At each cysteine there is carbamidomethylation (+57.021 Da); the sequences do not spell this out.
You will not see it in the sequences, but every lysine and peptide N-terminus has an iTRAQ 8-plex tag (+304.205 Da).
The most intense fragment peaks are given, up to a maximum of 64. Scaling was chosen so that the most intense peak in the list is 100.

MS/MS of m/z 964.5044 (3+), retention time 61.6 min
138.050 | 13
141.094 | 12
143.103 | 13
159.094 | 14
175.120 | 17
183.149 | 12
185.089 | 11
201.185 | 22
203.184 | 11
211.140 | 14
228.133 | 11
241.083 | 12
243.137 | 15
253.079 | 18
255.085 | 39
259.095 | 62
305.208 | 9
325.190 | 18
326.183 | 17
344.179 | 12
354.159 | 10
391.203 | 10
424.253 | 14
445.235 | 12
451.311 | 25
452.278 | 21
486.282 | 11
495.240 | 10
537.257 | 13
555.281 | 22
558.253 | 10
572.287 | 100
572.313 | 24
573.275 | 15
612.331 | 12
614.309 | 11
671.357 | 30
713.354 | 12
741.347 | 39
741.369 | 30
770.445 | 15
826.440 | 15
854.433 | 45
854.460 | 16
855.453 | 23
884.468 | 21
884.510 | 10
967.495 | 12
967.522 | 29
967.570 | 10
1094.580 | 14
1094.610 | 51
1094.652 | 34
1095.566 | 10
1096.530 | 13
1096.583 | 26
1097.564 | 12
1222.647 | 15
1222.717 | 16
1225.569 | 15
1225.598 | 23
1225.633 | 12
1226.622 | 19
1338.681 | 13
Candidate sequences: {"FCEILEEITTEQPLNVVPNWR": "confident"}
Mods: only the fixed ones | Formula: C123[13C]7H203N32[15N]O39S | Theoretical neutral mass: 2890.4842 Da | Cleavages seen: 14 of 20 | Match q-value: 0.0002 | Source protein: RING-type E3 ubiquitin transferase (Ahy_B09g094755, A0A444XC34) | Taxon: Arachis hypogaea | Observed mass: 2890.491 Da
Assignments: imm. W (159.094), y(1) (175.120), int EIT (344.179), int PLNV (424.253), b(1) (452.278), y(4) (572.287), y(5) (671.357), a(3) (713.354), b(3) (741.347), y(6) (770.445), a(4) (826.440), b(4) (854.433), y(7) (884.468), b(5) (967.522), y(9) (1094.610), b(6) (1096.583), y(10) (1222.647), b(7) (1225.598), b(8) (1338.681)

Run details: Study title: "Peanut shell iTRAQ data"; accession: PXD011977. This sample is of Arachis hypogaea origin. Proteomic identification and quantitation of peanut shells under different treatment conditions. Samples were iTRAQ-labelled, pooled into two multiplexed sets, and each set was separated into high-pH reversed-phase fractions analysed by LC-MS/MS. Sample details: run type: fraction series; material: shell; extract: high-pH reversed-phase peptide fraction; itraq channels: mixed treatment conditions. The digestion used trypsin. MS used: TripleTOF 5600.